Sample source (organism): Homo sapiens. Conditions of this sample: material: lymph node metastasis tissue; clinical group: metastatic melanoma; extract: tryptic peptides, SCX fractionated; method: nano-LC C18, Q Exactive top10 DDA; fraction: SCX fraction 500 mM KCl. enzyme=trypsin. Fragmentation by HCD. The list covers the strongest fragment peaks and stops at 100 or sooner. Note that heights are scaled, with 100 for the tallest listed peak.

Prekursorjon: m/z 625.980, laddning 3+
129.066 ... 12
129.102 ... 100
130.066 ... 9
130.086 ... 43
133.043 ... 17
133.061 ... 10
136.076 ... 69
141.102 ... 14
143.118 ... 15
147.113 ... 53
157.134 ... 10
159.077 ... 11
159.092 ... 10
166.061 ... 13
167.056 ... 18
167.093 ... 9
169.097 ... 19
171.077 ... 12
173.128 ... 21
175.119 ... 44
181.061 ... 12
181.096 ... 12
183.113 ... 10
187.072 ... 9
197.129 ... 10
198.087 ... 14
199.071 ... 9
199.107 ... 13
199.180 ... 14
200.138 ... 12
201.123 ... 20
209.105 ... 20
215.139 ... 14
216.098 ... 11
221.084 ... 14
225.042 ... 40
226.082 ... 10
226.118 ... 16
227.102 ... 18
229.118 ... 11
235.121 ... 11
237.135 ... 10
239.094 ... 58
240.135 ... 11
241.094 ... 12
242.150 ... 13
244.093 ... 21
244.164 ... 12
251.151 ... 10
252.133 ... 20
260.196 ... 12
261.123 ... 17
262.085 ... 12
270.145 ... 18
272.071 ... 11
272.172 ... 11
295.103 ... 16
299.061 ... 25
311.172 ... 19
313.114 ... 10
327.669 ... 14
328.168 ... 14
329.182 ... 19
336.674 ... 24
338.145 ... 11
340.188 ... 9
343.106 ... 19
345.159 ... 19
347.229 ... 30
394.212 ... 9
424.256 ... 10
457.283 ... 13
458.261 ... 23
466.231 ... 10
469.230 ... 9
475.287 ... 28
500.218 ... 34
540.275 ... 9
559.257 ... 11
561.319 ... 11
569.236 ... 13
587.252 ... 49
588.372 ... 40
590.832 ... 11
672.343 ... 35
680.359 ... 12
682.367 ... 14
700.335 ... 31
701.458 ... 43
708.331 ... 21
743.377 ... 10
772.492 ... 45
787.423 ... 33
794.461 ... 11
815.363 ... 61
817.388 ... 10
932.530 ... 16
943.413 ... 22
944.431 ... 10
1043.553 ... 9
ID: GNRGDSIDQC[Carbamidomethyl]ALIQSIK as its M+1 isotope
ID confidence: 0.80
Other possibilities: GNRGDSIDQ[Deamidated]C[Carbamidomethyl]ALIQSIK - 0.10
Protein: Collagen alpha-3(VI) chain (COL6A3, P12111) | Protein positions: 2368-2384 | Precursor neutral mass: 1874.918 Da (M+1 peak)
Interpreted peaks (first sequence): 147.113 y1 +K; 260.196 y2 +I; 347.229 y3 +S; 475.287 y4 +Q; 588.372 y5 +I; 701.458 y6 +L; 772.492 y7 +A; 932.530 y8 +C[Carbamidomethyl]; 328.168 b3 +GNR; 500.218 b5 +GD; 587.252 b6 +S; 700.335 b7 +I; 815.363 b8 +D; 943.413 b9 +Q; 129.102 y1-H2O; 130.086 y1-NH3; 458.261 y4-NH3; 1043.553 y9-NH3; 569.236 b6-H2O; 559.257 a6; 672.343 a7; 311.172 internal IQS-H2O; 329.182 internal IQS; 345.159 internal C[Carbamidomethyl]AL; 133.043 C(cam) immonium